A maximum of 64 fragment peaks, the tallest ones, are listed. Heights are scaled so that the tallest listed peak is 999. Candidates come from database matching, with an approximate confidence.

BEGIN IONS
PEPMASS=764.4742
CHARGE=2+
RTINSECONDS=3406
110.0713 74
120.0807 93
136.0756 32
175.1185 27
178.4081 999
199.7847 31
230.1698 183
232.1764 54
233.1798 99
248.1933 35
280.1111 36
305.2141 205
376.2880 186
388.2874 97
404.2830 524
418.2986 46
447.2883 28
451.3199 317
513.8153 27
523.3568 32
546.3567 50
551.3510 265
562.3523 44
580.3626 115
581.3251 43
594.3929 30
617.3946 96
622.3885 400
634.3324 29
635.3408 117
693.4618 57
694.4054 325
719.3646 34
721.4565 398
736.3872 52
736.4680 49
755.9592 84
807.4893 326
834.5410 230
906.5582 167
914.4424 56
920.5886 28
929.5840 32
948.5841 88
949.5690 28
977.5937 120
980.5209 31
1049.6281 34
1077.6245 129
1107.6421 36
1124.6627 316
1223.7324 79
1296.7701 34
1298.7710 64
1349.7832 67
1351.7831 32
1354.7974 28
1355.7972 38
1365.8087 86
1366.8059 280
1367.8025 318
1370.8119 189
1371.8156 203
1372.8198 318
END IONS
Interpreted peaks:
m/z 451.3199: y1+ +K[TMTpro]
m/z 580.3626: y2+ +E
m/z 694.4054: y3+ +N
m/z 807.4893: y4+ +L
m/z 906.5582: y5+ +V
m/z 977.5937: y6+ +A
m/z 1124.6627: y7+ +F
m/z 404.2830: b1+ +[TMTpro]-V
m/z 551.3510: b2+ +F
m/z 622.3885: b3+ +A
m/z 721.4565: b4+ +V
m/z 834.5410: b5+ +L
m/z 948.5841: b6+ +N
m/z 1077.6245: b7+ +E
m/z 562.3523: y2-H2O+
m/z 1107.6421: y7-NH3+
m/z 376.2880: a1+
m/z 523.3568: a2+
m/z 594.3929: a3+
m/z 693.4618: a4+
m/z 920.5886: a6+
m/z 1049.6281: a7+
m/z 755.9592: precursor-NH3++
m/z 120.0807: imm. F
m/z 305.2141: tag ion
Suggested sequence: [TMTpro]-VFAVLNEK[TMTpro] 0.99
PTMs: a TMTpro tag on the N-terminus and a TMTpro tag on K8 | Formula: C59[13C]14H120N12[15N]4O18 | Monoisotopic mass: 1526.9318 Da | Bonds covered: 7 of 7 | Precursor neutral mass: 1526.934 Da | Residues whose order the peaks leave open: none

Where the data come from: Material from Homo sapiens was analysed. Proteins were digested with trypsin. Instrument and fragmentation method: Orbitrap Fusion Lumos, HCD.